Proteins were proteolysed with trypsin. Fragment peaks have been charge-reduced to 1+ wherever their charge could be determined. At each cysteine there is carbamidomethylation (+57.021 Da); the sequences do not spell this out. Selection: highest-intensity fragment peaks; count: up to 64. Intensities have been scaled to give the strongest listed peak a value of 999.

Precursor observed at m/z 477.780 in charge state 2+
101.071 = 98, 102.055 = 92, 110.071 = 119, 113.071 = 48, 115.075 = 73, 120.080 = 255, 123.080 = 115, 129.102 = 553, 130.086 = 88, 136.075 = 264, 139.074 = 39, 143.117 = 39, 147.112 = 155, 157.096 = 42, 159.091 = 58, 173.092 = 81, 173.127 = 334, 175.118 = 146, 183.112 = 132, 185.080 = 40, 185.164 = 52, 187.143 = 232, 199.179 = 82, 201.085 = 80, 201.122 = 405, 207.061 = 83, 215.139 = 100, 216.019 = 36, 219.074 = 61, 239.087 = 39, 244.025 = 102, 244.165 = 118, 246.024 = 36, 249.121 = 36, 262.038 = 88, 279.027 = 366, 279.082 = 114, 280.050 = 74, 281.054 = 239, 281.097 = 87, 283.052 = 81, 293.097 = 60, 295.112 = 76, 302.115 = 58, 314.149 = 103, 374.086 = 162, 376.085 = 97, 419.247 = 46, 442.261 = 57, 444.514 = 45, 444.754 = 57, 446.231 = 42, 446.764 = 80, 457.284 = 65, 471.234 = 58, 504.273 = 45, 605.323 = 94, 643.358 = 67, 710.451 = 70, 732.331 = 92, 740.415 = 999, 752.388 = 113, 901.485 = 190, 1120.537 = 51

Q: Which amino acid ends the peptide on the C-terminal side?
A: Arginine (R)

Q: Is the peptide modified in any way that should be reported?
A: No, none.

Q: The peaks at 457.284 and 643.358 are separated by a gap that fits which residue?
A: Difference 186.074, in line with tryptophan (W) (residue mass 186.079).

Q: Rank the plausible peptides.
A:
* TLPWGPKR, good, 95%

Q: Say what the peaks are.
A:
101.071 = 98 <?>, 102.055 = 92 <?>, 110.071 = 119 <?>, 113.071 = 48 <?>, 115.075 = 73 <?>, 120.080 = 255 <?>, 123.080 = 115 <?>, 129.102 = 553 <?>, 130.086 = 88 <?>, 136.075 = 264 <?>, 139.074 = 39 <?>, 143.117 = 39 <?>, 147.112 = 155 <?>, 157.096 = 42 <?>, 159.091 = 58 <imm. W>, 173.092 = 81 <?>, 173.127 = 334 <?>, 175.118 = 146 <y1>, 183.112 = 132 <?>, 185.080 = 40 <?>, 185.164 = 52 <?>, 187.143 = 232 <a2>, 199.179 = 82 <?>, 201.085 = 80 <?>, 201.122 = 405 <?>, 207.061 = 83 <?>, 215.139 = 100 <b2>, 216.019 = 36 <?>, 219.074 = 61 <?>, 239.087 = 39 <?>, 244.025 = 102 <?>, 244.165 = 118 <?>, 246.024 = 36 <?>, 249.121 = 36 <?>, 262.038 = 88 <?>, 279.027 = 366 <?>, 279.082 = 114 <?>, 280.050 = 74 <?>, 281.054 = 239 <?>, 281.097 = 87 <?>, 283.052 = 81 <?>, 293.097 = 60 <?>, 295.112 = 76 <?>, 302.115 = 58 <?>, 314.149 = 103 <?>, 374.086 = 162 <?>, 376.085 = 97 <?>, 419.247 = 46 <?>, 442.261 = 57 <?>, 444.514 = 45 <?>, 444.754 = 57 <?>, 446.231 = 42 <?>, 446.764 = 80 <?>, 457.284 = 65 <y4>, 471.234 = 58 <?>, 504.273 = 45 <?>, 605.323 = 94 <?>, 643.358 = 67 <y5>, 710.451 = 70 <?>, 732.331 = 92 <?>, 740.415 = 999 <y6>, 752.388 = 113 <?>, 901.485 = 190 <?>, 1120.537 = 51 <?>

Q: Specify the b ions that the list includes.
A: b2.

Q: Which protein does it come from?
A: Vigilin (HDLBP, Q00341, Homo sapiens), residues 1261 to 1268 (other genes whose proteins hold it: 1).